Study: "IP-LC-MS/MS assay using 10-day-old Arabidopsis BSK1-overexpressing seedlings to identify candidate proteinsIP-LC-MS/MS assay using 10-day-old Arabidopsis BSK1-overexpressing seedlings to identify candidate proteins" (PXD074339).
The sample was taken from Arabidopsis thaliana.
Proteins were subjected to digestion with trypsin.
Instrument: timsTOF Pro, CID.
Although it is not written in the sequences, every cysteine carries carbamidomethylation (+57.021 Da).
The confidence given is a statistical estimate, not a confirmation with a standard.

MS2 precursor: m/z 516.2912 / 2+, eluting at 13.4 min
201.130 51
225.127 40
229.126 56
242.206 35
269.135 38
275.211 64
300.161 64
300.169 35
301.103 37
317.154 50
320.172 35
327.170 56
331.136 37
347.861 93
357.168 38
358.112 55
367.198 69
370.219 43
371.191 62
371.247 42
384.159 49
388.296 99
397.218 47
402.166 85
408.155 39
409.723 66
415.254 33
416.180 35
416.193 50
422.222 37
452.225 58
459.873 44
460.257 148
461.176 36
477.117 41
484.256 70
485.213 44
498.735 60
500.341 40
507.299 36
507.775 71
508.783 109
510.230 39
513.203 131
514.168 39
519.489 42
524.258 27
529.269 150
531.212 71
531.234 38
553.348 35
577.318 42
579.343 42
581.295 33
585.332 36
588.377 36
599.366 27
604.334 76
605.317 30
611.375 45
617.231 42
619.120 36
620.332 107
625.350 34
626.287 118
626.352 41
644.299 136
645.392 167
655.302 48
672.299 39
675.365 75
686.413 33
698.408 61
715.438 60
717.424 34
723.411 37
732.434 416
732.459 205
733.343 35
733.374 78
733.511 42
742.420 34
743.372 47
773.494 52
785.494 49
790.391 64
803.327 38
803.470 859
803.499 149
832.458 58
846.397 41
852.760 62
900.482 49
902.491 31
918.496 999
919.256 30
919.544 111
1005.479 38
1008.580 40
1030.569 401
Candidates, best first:
#1 IDASGAEIKK (very strong, 99%)
Modified residues: none
Chemical formula: C44H78N12O16
Precursor error: +1.9 ppm
Share of listed intensity explained: 38%
Bond coverage: 7 of 9
Source protein: (thale cress) hypothetical protein (At4g39150, A0A384LIF6)
Position in protein: 15-24
Taxon: Arabidopsis thaliana
Neutral mass: 1030.568 Da
Stretches of unproven order: A6-E7
Fragment assignments:
  275.211 y2+
  300.161 b3+
  388.296 y3+
  507.299 precursor-H2O++
  507.775 precursor-NH3++
  588.377 y5+
  626.287 b7-H2O+
  644.299 b7+
  645.392 y6+
  732.434 y7+
  803.470 y8+
  900.482 y9-H2O+
  918.496 y9+